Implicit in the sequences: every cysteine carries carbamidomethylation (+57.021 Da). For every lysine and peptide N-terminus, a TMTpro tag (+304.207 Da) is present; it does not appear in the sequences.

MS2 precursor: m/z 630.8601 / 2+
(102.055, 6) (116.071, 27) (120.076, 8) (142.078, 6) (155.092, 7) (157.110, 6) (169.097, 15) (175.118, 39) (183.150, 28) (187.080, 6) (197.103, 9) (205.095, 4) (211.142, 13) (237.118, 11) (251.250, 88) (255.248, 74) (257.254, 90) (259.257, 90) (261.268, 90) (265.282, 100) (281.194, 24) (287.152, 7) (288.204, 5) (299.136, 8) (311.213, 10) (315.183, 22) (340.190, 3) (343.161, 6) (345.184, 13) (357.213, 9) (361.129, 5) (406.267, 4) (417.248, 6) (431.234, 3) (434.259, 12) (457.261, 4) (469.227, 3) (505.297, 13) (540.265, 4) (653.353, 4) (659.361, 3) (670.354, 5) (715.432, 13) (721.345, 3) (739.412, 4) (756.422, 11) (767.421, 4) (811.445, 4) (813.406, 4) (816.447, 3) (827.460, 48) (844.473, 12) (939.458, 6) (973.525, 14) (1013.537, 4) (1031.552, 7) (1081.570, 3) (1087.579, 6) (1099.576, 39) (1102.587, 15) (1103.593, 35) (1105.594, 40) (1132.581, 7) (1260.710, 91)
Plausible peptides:
- EAPLEELR	probable, 90%
Mods: only the fixed ones
Calculated mass: 1259.7046 Da
Bonds covered: 7 of 7
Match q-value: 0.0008
Cleavage: one end was not made by the enzyme
Residues the ladder does not order: none
Fragment matches: precursor (1260.71) | y7 (827.46) | y1 (175.12) | b6 (973.53) | b2 (505.30) | b4 (715.43) | b5 (844.47) | b1 (434.26) | y6 (756.42) | y1-H2O (157.11) | immonium E (102.06) | y3 (417.25) | y2 (288.20) | y6-NH3 (739.41) | a1 (406.27) | y5 (659.36)

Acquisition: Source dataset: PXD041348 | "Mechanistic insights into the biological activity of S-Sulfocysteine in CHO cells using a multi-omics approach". The material is from Cricetulus griseus. The peptides come from proteins digested with trypsin. The mass spectrometer used for acquisition was timsTOF Pro.